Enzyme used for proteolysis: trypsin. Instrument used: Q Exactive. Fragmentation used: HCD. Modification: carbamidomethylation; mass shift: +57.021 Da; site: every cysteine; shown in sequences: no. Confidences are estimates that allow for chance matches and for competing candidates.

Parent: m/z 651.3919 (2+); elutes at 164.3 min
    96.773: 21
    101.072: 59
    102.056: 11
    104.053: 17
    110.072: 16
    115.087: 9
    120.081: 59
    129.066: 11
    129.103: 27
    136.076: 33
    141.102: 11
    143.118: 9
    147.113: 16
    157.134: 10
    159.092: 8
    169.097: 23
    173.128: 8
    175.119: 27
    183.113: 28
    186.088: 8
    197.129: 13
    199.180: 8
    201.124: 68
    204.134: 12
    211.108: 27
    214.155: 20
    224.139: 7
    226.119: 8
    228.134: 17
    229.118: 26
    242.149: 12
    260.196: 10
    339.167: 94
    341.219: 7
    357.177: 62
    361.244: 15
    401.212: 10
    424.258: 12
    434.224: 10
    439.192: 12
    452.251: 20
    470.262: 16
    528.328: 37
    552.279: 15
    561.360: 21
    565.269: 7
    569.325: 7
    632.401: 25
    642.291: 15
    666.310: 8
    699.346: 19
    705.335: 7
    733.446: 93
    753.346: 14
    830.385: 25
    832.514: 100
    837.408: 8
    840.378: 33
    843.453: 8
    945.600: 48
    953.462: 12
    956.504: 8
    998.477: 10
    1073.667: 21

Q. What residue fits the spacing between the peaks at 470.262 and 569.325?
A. Peak-to-peak difference 99.063; matches valine (V), residue mass 99.068.

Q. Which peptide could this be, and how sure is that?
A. EVQIVTASLTLK
Estimated probability: 99%

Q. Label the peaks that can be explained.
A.
ion	m/z
y(8)	832.514
b(3)-18	339.167
y(7)	733.446
a(2)	201.124
b(3)	357.177
imm Q	101.072
y(9)	945.600
y(10)-18^2	528.328
b(2)-18	211.108
y(1)-18	129.103
b(2)	229.118
y(6)	632.401
y(5)	561.360
y(10)	1073.667
QI-28 internal	214.155
b(4)-18	452.251
VQ internal	228.134
y(1)	147.113
b(4)	470.262
y(3)	361.244
QI internal	242.149
a(1)	102.056
y(2)	260.196
VQI internal	341.219
b(5)	569.325

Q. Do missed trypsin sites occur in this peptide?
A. No site was missed.

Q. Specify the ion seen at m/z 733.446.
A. m/z 733.446: y(7), the last 7 residues (TASLTLK), charge 1+.